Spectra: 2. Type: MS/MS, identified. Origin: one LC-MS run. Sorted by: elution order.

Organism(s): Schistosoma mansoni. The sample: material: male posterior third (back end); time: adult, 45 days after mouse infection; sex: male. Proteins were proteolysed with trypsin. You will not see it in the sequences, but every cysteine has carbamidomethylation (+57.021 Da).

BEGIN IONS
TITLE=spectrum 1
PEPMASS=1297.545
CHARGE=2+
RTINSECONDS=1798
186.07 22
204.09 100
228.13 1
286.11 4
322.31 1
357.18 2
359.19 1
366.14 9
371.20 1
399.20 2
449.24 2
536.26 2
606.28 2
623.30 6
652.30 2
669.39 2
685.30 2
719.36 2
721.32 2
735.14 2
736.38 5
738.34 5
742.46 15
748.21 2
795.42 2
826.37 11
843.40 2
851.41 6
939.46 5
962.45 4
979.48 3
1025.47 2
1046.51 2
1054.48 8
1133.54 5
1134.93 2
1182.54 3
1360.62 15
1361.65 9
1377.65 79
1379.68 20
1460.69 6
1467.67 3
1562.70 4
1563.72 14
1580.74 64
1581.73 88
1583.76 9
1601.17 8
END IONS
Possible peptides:
1) GNNLQDLSSN(+1216.42)STK (90%)
Share of listed intensity explained: 71%
Species: Schistosoma mansoni
Labelled peaks:
m/z 204.09: HexNAc
m/z 1581.73: Y1 isotope
m/z 1377.65: Y0
m/z 1580.74: Y1
m/z 366.14: HexHexNAc
m/z 1054.48: Y4^2
m/z 851.41: y8
m/z 623.30: y6
m/z 738.34: b7-NH3
m/z 736.38: y7
m/z 962.45: y9-NH3
m/z 286.11: b3
m/z 979.48: y9
m/z 606.28: y6-NH3
m/z 399.20: b4
m/z 449.24: y4
m/z 1025.47: b10-H2O
m/z 719.36: y7-NH3
m/z 357.18: internal LQD
m/z 536.26: y5
m/z 652.30: y12-NH3^2
m/z 371.20: a4
m/z 228.13: internal NL

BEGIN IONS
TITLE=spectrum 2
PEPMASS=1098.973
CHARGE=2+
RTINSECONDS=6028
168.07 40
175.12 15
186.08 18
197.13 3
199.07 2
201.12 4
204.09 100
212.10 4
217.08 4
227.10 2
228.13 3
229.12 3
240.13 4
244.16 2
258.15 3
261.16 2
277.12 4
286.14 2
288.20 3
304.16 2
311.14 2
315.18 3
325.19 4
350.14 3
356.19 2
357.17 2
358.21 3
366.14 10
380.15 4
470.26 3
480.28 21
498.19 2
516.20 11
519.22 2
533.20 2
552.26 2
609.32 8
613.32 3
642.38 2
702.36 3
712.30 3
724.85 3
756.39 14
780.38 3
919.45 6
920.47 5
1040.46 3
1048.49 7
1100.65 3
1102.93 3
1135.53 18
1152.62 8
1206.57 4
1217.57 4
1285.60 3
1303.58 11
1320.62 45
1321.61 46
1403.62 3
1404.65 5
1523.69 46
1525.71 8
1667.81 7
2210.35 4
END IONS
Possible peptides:
1) NASEYFEGYLK carrying about 876 Da of N-glycan of unsettled composition (90%)
Labelled peaks:
m/z 204.09: HexNAc
m/z 1321.61: Y0 isotope
m/z 1523.69: Y1
m/z 1320.62: Y0
m/z 168.07: HexNAc-2H2O
m/z 480.28: y4
m/z 186.08: HexNAc-H2O
m/z 1135.53: y9
m/z 756.39: y6
m/z 366.14: HexHexNAc
m/z 609.32: y5
m/z 1048.49: y8
m/z 919.45: y7
m/z 217.08: internal SE
m/z 1206.57: y10
m/z 380.15: internal SEY
m/z 277.12: internal FE
m/z 712.30: b6
m/z 350.14: internal EGY
m/z 199.07: internal SE-H2O
m/z 311.14: internal YF